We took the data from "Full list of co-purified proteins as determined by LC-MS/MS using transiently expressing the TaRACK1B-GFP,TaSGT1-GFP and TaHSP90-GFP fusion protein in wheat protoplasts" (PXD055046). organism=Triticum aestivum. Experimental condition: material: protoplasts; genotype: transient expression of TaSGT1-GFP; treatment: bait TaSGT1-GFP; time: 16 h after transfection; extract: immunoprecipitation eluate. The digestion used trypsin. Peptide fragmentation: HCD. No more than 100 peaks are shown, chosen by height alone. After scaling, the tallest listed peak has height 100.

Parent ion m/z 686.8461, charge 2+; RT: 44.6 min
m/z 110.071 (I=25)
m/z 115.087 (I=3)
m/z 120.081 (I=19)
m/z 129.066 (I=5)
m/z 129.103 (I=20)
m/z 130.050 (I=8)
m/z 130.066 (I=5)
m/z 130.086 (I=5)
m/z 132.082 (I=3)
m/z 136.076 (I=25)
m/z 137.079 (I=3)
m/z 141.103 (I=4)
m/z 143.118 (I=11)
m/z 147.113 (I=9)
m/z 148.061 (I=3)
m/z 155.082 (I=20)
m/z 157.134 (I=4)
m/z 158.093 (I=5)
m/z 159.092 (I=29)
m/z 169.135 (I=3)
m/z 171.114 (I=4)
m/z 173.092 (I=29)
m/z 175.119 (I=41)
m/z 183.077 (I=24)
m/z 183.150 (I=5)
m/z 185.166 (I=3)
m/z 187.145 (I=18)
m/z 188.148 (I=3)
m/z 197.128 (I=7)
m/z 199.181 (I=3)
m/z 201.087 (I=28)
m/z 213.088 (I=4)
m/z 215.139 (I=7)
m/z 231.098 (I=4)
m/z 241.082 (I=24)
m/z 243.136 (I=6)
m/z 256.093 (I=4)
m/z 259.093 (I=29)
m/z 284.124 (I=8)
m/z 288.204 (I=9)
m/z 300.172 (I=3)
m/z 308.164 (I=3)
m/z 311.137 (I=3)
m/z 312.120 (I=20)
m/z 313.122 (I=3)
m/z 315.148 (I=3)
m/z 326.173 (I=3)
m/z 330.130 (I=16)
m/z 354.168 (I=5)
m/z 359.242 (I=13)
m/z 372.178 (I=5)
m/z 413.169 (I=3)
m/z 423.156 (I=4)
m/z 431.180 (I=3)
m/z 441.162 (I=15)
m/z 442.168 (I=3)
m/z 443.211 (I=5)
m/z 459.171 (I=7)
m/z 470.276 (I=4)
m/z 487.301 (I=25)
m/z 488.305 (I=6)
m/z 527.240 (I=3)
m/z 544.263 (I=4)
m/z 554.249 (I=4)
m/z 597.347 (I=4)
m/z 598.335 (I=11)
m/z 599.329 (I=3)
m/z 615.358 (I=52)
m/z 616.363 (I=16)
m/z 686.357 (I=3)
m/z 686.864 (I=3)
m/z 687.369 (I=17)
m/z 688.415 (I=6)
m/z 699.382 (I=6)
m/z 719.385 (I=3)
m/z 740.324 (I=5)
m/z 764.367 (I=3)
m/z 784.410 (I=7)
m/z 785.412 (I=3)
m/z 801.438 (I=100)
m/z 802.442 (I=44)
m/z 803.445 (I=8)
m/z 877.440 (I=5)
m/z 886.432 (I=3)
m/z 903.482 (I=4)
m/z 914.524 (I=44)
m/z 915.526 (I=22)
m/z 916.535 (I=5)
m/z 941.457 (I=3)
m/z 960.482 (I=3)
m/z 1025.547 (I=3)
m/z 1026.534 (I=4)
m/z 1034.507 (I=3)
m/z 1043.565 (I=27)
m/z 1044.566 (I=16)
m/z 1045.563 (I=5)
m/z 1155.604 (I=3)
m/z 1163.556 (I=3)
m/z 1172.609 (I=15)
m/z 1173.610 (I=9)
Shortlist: {"EAEELWQQAIR": "almost certain, 99%"}
Formula: C60H93N17O20 | Calculated monoisotopic mass: 1371.6783 Da | Mass error: -0.5 ppm | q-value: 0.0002 | Order not shown by the fragments: E1-A2
Labelled peaks: y1 = 175.119; y2 = 288.204; y3 = 359.242; y4 = 487.301; y5 = 615.358; y6 = 801.438; y7 = 914.524; y8 = 1043.565; y9 = 1172.609; b2 = 201.087; b3 = 330.130; b4 = 459.171; y1-NH3 = 158.093; y4-NH3 = 470.276; y5-NH3 = 598.335; y6-NH3 = 784.410; y8-H2O = 1025.547; y8-NH3 = 1026.534; b2-H2O = 183.077; b3-H2O = 312.120; b4-H2O = 441.162; b5-H2O = 554.249; b6-H2O = 740.324; a2 = 173.092; a4 = 431.180; EL-CO internal = 215.139; EE-CO internal = 231.098; EE-H2O internal = 241.082; EL internal = 243.136; EE internal = 259.093; LW internal = 300.172; WQ internal = 315.148; EEL-H2O internal = 354.168; EEL internal = 372.178; AEEL internal = 443.211; Imm-W = 159.092; b3-H2O 13C = 313.122; b4-H2O 13C = 442.168; y4 13C = 488.305; y5 13C = 616.363; y6-NH3 13C = 785.412; y6 13C = 802.442; y6 13C2 = 803.445; y7 13C = 915.526; y7 13C2 = 916.535; y8 13C = 1044.566; y8 13C2 = 1045.563; y9 13C = 1173.610